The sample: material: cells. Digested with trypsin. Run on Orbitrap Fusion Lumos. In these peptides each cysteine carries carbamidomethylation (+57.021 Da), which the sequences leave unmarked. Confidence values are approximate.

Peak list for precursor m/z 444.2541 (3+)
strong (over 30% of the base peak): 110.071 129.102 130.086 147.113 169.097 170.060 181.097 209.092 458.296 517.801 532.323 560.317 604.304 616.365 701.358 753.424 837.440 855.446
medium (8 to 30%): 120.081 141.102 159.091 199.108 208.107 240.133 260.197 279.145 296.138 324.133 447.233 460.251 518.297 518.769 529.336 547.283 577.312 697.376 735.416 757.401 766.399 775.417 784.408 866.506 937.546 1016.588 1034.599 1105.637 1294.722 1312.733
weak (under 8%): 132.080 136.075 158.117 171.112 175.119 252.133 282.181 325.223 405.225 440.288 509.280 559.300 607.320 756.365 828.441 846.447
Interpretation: QPAPAIHSAPTIK
Match probability: 0.99
PTMs: none | Formula: C60H99N17O17 | Mass error: -0.0 ppm | Explained intensity: 64% | Bonds covered: 10 of 12 | Observed mass: 1329.740 Da
Identified fragments:
y1: 147.113
y2: 260.197
y4: 458.296
y5: 529.336
y6: 616.365
y7: 753.424
y8: 866.506
y9: 937.546
y10: 1034.599
y10^2: 517.801
y11: 1105.637
y1-H2O: 129.102
y1-NH3: 130.086
y4-H2O: 440.288
y7-H2O: 735.416
y10-H2O: 1016.588
b2-H2O: 208.107
b2-NH3: 209.092
b3-H2O: 279.145
b5-H2O: 447.233
b6-H2O: 560.317
b7-H2O: 697.376
b8-H2O: 784.408
b9-H2O: 855.446
internal-PA-CO: 141.102
internal-PA: 169.097
internal-PT-CO: 171.112
internal-PT-H2O: 181.097
internal-PT: 199.108
internal-APA: 240.133
internal-PAI: 282.181
internal-PAIHSA: 577.312
imm H: 110.071
Probably mixed in: WPGSPTSR (2+, m/z 444.22): y1 175.119, y4 460.251, y5 547.283, y6 604.304, y7 701.358